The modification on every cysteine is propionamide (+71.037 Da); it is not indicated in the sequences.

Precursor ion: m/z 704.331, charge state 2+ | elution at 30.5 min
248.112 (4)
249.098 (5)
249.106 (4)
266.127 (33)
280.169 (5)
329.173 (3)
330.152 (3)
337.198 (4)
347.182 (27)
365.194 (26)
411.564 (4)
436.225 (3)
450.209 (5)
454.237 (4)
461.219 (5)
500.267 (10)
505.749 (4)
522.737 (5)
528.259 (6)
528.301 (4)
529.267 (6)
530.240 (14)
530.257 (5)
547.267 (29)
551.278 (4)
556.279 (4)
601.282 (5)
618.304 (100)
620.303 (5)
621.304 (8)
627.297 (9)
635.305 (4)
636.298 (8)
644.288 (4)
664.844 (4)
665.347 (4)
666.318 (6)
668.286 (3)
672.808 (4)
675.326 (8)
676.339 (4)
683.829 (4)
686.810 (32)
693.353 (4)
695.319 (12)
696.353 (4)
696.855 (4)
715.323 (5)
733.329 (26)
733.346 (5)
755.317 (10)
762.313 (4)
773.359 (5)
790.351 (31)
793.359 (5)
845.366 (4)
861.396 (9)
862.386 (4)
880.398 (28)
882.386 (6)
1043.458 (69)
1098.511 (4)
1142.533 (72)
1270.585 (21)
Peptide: HQVYFDAPTCR (confidence 0.99)
Calculated mass: 1406.6401 Da
Matched intensity: 72%
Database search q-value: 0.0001
Measured neutral mass: 1406.647 Da
Order not fixed by the main ion series: C10-R11
Fragment matches: 618.304 [y5], 1142.533 [y9], 1043.458 [y8], 266.127 [b2], 790.351 [b6], 547.267 [y4], 880.398 [y7], 347.182 [b3-H2O], 365.194 [b3], 733.329 [y6], 1270.585 [y10], 530.240 [b9++], 695.319 [p-H2O++], 861.396 [b7], 627.297 [y10-NH3++], 675.326 [b5], 528.259 [b4], 715.323 [y6-H2O], 249.098 [b2-NH3], 450.209 [y3], 601.282 [y5-NH3], 248.112 [b2-H2O], 337.198 [a3], 862.386 [y7-H2O]

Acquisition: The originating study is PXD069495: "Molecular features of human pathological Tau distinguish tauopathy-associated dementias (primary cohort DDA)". Material from Homo sapiens was analysed. Recorded for this sample: material: cerebral cortex; clinical group: Alzheimer disease; extract: sarkosyl-insoluble fraction. The proteins underwent trypsin digestion. Source instrument: timsTOF Pro.